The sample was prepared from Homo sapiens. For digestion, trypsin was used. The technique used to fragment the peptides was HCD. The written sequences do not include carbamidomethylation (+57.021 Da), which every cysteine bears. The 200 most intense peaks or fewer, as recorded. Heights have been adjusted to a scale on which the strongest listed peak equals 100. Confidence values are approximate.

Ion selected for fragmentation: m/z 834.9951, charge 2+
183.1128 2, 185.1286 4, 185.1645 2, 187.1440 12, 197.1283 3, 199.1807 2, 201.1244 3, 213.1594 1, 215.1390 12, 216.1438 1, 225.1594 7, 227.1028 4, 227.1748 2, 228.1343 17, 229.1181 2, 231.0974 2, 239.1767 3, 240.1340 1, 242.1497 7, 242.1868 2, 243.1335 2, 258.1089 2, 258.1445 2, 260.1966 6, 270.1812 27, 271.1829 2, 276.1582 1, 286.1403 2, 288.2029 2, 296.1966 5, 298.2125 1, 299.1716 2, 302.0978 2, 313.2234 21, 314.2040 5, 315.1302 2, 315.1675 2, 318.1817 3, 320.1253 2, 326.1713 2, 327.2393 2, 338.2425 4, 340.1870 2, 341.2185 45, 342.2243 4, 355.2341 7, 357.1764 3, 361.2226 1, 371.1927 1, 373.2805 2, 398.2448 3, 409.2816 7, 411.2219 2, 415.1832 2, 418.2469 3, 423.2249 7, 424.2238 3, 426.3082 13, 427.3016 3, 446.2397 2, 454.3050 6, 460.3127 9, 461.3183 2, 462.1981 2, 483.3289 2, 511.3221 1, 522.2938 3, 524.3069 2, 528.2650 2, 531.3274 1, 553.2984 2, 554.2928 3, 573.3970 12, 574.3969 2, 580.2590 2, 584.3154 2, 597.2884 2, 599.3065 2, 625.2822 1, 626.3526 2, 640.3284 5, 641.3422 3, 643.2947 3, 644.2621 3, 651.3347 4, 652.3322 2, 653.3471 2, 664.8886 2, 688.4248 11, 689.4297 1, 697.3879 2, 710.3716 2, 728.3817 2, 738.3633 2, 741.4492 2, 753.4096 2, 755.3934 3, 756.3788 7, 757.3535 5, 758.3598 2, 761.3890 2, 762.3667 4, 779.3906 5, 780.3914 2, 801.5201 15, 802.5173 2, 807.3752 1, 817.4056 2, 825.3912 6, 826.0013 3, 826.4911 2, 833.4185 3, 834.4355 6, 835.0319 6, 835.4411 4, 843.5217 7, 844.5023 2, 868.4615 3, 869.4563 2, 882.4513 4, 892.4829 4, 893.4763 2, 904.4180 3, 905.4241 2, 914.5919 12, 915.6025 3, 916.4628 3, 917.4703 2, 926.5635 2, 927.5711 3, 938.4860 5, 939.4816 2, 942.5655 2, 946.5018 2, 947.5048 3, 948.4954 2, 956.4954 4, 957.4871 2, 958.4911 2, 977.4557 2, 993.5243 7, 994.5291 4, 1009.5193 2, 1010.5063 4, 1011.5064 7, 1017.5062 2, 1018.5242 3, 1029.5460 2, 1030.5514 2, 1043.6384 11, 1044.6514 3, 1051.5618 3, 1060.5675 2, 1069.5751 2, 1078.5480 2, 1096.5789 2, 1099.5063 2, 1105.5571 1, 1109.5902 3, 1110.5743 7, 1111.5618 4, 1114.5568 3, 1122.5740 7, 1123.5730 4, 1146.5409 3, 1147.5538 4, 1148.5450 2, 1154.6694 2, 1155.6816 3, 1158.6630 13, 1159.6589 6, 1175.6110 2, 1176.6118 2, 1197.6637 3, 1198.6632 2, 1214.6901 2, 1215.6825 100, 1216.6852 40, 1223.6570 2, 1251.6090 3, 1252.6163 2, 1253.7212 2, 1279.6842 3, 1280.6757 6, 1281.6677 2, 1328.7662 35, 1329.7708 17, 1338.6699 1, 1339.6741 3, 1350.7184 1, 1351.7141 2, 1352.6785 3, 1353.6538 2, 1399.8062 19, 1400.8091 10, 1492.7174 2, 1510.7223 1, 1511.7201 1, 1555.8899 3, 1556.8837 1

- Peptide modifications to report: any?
  Reportable modification: yes; deamidation on Q8.

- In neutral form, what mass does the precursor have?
  That works out to 1667.976 Da: (m/z − 1.00728) × 2.

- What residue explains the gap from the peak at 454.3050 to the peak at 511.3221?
  A residue mass of 57.0215, that of glycine (G), matches the observed gap of 57.0171.

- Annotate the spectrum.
  260.1966 y2 +IK, 373.2805 y3 +I, 460.3127 y4 +S, 573.3970 y5 +L, 688.4248 y6 +D, 914.5919 y8 +IL, 1043.6384 y9 +Q[Deamidated], 1158.6630 y10 +D, 1215.6825 y11 +G, 1328.7662 y12 +I, 664.8886 y12^2+, 1399.8062 y13 +A, 1555.8899 y15 +GV, 270.1812 b3 +IGV, 341.2185 b4 +A, 454.3050 b5 +I, 511.3221 b6 +G, 626.3526 b7 +D, 755.3934 b8 +Q[Deamidated], 1096.5789 b11 +ILD, 1197.6637 y11-18, 738.3633 b8-17, 1279.6842 b13-17, 242.1868 a3, 313.2234 a4, 426.3082 a5, 483.3289 a6, 183.1128 int(LS-18), 185.1286 int(AI), 199.1807 int(IL-28), 201.1244 int(LS), 215.1390 int(Q[Deamidated]I-28), 227.1748 int(IL), 228.1343 int(GVA), 229.1181 int(LD), 242.1497 int(AIG), 243.1335 int(Q[Deamidated]I), 286.1403 int(IGD), 302.0978 int(GDQ[Deamidated]), 357.1764 int(AIGD), 415.1832 int(IGDQ[Deamidated]), 216.1438 int(Q[Deamidated]I-28) iso1, 271.1829 b3 iso1, 342.2243 b4 iso1, 461.3183 y4 iso1, 574.3969 y5 iso1, 689.4297 y6 iso1, 915.6025 y8 iso1, 1159.6589 y10 iso1, 1198.6632 y11-18 iso1, 1216.6852 y11 iso1, 1329.7708 y12 iso1, 1400.8091 y13 iso1, 1556.8837 y15 iso1

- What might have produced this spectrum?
    IGVAIGDQ[Deamidated]ILDLSIIK (firm, 99%)

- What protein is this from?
  Fumarylacetoacetase (FAH, P16930), residues 32 to 47.

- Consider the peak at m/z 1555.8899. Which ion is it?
  The ion y15 gives the peak at m/z 1555.8899; it corresponds to the last 15 residues (GVAIGDQILDLSIIK), charge 1+.